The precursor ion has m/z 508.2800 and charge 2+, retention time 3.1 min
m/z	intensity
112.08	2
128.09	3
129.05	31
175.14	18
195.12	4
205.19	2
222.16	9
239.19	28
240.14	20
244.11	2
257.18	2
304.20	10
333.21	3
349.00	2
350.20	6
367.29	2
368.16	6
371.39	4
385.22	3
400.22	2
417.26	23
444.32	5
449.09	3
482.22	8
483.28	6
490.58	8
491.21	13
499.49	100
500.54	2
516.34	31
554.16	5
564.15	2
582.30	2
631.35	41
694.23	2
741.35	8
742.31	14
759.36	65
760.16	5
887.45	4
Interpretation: QKQDVIER (prob. 99%)
Modifications: none; Elemental formula: C42H74N14O15; Calculated mass: 1014.5458 Da; Precursor error: -0.4 ppm; Bonds covered: 7 of 7; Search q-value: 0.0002; Precursor neutral mass: 1014.545 Da; Residues whose order the peaks leave open: none
Interpreted peaks:
112.08	2	n/a
128.09	3	n/a
129.05	31	n/a
175.14	18	y1
195.12	4	n/a
205.19	2	n/a
222.16	9	n/a
239.19	28	b2-H2O
240.14	20	n/a
244.11	2	n/a
257.18	2	b2
304.20	10	y2
333.21	3	n/a
349.00	2	n/a
350.20	6	n/a
367.29	2	b3-H2O
368.16	6	b3-NH3
371.39	4	y6-H2O++
385.22	3	b3
400.22	2	y3-NH3
417.26	23	y3
444.32	5	y7++
449.09	3	n/a
482.22	8	b4-H2O
483.28	6	n/a
490.58	8	n/a
491.21	13	n/a
499.49	100	p-H2O++
500.54	2	n/a
516.34	31	y4
554.16	5	n/a
564.15	2	n/a
582.30	2	b5-NH3
631.35	41	y5
694.23	2	n/a
741.35	8	y6-H2O
742.31	14	y6-NH3
759.36	65	y6
760.16	5	n/a
887.45	4	y7

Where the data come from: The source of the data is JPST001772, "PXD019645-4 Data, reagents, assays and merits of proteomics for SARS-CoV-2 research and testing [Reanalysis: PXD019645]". Enzymatic digestion was performed using trypsin. Analysis was carried out on Orbitrap Fusion Lumos. Fragment masses are of low resolution, good to about 0.5 m/z.